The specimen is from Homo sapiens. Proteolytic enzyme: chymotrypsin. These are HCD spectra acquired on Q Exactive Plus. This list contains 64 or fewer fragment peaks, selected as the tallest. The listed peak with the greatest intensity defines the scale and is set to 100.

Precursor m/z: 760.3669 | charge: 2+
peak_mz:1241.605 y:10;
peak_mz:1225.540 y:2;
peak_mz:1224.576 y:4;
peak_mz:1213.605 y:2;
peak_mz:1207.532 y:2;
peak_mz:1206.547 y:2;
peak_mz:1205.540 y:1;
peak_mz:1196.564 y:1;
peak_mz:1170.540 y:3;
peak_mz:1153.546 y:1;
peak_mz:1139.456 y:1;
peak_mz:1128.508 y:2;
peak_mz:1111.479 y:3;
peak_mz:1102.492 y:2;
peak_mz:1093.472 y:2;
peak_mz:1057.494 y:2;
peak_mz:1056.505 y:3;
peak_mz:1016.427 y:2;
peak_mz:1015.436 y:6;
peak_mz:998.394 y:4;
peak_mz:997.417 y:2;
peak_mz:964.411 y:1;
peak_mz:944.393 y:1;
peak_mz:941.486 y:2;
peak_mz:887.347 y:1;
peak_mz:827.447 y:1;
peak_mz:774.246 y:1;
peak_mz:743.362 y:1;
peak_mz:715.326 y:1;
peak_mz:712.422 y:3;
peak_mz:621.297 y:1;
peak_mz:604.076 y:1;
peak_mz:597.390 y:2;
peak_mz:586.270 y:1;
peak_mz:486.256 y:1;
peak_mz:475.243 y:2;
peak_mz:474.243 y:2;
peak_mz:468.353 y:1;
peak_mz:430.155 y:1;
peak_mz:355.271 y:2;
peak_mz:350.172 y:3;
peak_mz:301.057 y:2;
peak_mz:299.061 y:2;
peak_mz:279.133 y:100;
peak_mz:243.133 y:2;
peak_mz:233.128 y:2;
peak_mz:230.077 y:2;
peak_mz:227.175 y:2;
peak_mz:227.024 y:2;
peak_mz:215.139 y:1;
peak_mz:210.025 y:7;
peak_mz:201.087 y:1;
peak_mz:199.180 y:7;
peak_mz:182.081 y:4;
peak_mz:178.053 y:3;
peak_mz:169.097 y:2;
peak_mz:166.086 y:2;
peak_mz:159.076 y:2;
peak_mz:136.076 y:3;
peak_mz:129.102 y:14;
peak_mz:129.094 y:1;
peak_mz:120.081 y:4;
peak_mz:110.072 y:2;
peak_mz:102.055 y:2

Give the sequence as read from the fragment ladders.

Precursor: m/z 760.3669; charge: 2+; neutral mass: 1518.719 Da.

From the C-terminus, the y series, with water plus one proton (19.018) as its origin:
y1 182.081: +163.063 = Y
y2 279.133: +97.052 = P
y3 350.172: +71.039 = A
From the final y ion to the full peptide (MH+): 1169.55 = an unread stretch

b ions, from the N-terminus, starting at a proton (1.007):
b2 227.175: +226.168 = perhaps L/I + L/I
b3 355.271: +128.096 = K
b4 468.353: +113.082 = L/I
b5 597.390: +129.037 = E
b6 712.422: +115.032 = D
b7 827.447: +115.025 = D
b8 941.486: +114.039 = N
b9 1056.505: +115.019 = D
b11 1241.605: +185.100 = a gap, perhaps A + N, or G + K, or G + Q
How far from the last b ion to MH+ minus water? 260.11 = a gap, perhaps L/I + M(+15.99), or P + Y

Between the cleavages of b 1056.505 and y 350.172, by the precursor mass: 114.06 = N

What the steps support is [226.168]KLEDDNDNAPY; they leave the rest open. Mass does not tell L from I, so L stands for either.

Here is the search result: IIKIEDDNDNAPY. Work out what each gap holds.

226.168 Da is II, whose residues add up to 226.168.
Whole peptide: calculated 1518.720 Da, measured 1518.719.

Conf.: 0.99
Labelled peaks:
- 102.055: imm(E)
- 136.076: imm(Y)
- 169.097: internal AP
- 182.081: y1
- 199.180: a2
- 215.139: internal IE-CO
- 227.175: b2
- 230.077: internal DN
- 243.133: internal IE
- 279.133: y2
- 350.172: y3
- 355.271: b3
- 468.353: b4
- 486.256: internal KIED
- 597.390: b5
- 621.297: b11^2+
- 712.422: b6
- 827.447: b7
- 941.486: b8
- 1056.505: b9
- 1153.546: b10-NH3
- 1213.605: a11
- 1224.576: b11-NH3
- 1241.605: b11